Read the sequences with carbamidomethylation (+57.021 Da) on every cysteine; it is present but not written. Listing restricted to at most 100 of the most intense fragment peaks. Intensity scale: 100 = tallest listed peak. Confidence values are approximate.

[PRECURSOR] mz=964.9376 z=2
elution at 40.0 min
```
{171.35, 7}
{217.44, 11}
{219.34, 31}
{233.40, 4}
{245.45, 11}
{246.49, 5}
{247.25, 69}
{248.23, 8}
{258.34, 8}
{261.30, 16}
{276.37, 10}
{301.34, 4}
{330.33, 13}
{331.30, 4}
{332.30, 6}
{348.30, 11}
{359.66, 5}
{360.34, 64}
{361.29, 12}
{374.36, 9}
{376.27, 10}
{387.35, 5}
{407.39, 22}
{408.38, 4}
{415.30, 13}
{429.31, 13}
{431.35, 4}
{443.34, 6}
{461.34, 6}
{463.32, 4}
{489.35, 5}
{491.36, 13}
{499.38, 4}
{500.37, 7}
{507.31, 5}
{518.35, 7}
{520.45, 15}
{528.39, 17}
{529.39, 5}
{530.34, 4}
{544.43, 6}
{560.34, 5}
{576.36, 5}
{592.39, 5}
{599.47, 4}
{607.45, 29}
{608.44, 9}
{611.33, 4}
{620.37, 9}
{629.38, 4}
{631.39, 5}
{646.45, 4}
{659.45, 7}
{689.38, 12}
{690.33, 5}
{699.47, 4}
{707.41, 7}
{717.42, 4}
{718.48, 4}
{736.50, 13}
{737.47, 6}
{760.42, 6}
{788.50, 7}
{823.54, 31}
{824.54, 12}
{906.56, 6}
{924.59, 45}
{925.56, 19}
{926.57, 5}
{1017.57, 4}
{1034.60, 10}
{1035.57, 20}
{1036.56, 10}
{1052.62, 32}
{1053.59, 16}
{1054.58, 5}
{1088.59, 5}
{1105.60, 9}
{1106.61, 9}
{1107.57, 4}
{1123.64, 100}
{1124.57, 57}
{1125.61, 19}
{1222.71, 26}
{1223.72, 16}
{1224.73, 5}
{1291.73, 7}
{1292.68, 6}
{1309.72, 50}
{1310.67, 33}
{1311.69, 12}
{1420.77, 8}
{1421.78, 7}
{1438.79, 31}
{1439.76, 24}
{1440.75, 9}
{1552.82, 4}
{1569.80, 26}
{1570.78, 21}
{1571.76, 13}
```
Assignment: DMIMESVAQTSESLMEK 0.99
Mods: none | Elemental formula: C78H133N19O31S3 | Theoretical neutral mass: 1927.8577 Da | Share of listed intensity explained: 72% | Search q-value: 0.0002 | Observed mass: 1927.861 Da
Matched peaks: a2 (219.34), b2 (247.25), y2-H2O (258.34), y2 (276.37), a3 (332.30), b3 (360.34), b3 iso1 (361.29), y3 (407.39), y3 iso1 (408.38), a4 (463.32), b4 (491.36), y4 (520.45), a5 (592.39), y5 (607.45), y5 iso1 (608.44), b5 (620.37), b6-H2O (689.38), b6 (707.41), y6-H2O (718.48), y6 (736.50), y6 iso1 (737.47), b7-H2O (788.50), y7 (823.54), y7 iso1 (824.54), y8-H2O (906.56), y8 (924.59), y8 iso1 (925.56), y9-H2O (1034.60), y9-NH3 (1035.57), y9-NH3 iso1 (1036.56), y9 (1052.62), y9 iso1 (1053.59), b10-H2O (1088.59), y10-H2O (1105.60), y10 (1123.64), y10 iso1 (1124.57), y11 (1222.71), y11 iso1 (1223.72), y12-H2O (1291.73), y12 (1309.72), y12 iso1 (1310.67), y13-H2O (1420.77), y13 (1438.79), y13 iso1 (1439.76), y14-NH3 (1552.82), y14 (1569.80), y14 iso1 (1570.78)

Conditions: Sample conditions: organism: enrichment culture (Acetobacterium wieringae and Comamonas sp.); material: cells; medium: H2/bicarbonate minimal medium; treatment: isoprene; time: 10 days. Digestion enzyme: trypsin. For these measurements the instrument was Orbitrap Fusion Lumos and fragmentation was done by HCD. Expect fragment mass errors of up to 0.5 m/z.